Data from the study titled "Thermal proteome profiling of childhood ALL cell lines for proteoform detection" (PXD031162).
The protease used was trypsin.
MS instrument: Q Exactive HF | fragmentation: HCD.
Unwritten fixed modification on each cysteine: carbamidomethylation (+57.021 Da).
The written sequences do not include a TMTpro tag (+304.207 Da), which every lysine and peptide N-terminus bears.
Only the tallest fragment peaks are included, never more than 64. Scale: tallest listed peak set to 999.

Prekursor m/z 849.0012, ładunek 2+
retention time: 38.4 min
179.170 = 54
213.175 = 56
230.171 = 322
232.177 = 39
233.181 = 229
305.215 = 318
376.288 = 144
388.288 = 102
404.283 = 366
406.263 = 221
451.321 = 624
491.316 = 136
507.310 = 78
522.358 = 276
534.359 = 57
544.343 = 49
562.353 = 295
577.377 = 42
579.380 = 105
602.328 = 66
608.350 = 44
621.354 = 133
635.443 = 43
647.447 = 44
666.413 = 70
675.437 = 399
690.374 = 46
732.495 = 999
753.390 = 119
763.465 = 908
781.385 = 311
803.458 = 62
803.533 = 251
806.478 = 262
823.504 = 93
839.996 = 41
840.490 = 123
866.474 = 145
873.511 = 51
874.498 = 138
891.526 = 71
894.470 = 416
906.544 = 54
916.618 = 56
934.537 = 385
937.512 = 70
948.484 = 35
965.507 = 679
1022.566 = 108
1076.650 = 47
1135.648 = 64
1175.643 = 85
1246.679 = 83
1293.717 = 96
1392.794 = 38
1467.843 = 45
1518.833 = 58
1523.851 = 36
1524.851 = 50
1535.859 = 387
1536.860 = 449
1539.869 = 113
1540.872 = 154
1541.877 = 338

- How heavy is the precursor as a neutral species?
  Mass (neutral) 1695.988 Da, computed as (m/z − 1.00728) × 2.

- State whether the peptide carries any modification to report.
  No reportable modification.

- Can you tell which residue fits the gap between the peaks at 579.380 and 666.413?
  The interval measures 87.033 and matches serine (S), residue mass 87.032.

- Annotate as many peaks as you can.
    451.321 y(1)
  579.380 y(2)
  666.413 y(3)
  763.465 y(4)
  891.526 y(5)
  1022.566 y(6)
  1135.648 y(7)
  1293.717 y(9)
  404.283 b(1)
  491.316 b(2)
  562.353 b(3)
  675.437 b(4)
  806.478 b(5)
  934.537 b(6)
  1246.679 b(9)
  873.511 y(5)-H2O
  874.498 y(5)-NH3
  544.343 b(3)-H2O
  376.288 a(1)
  534.359 a(3)
  647.447 a(4)
  906.544 a(6)
  839.996 precursor-H2O^2+
  840.490 precursor-NH3^2+
  305.215 tag ion

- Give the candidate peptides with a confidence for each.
  VSALMQPSQK (prob. 0.99)